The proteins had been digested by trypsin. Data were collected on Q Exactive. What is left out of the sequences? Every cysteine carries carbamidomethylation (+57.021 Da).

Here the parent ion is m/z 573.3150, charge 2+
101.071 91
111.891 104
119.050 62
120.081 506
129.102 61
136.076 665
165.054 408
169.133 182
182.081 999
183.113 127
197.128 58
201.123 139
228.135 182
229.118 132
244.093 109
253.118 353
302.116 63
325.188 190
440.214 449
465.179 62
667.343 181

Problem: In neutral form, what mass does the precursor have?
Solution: First m/z − 1.00728, then × 2: 1144.615 Da.

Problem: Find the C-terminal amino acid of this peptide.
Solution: Tyrosine, Y.

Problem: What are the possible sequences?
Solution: LNPVQDLLAY - 0.99

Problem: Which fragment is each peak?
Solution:
imm. Q: 101.071
imm. Y: 136.076
int PV-CO: 169.133
y1: 182.081
int PV: 197.128
int DL-CO: 201.123
b2: 228.135
int DL: 229.118
int QD: 244.093
y2: 253.118
b3: 325.188
int PVQD: 440.214
b6: 667.343

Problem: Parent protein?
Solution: NAD(P)H dehydrogenase, subunit NdhF3 family (ndhF4, Q8VPV4), residues 528 to 537; the same sequence is also encoded elsewhere (other genes: 1).

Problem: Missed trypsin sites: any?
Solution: Missed sites: 0.

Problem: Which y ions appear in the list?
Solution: y1 and y2.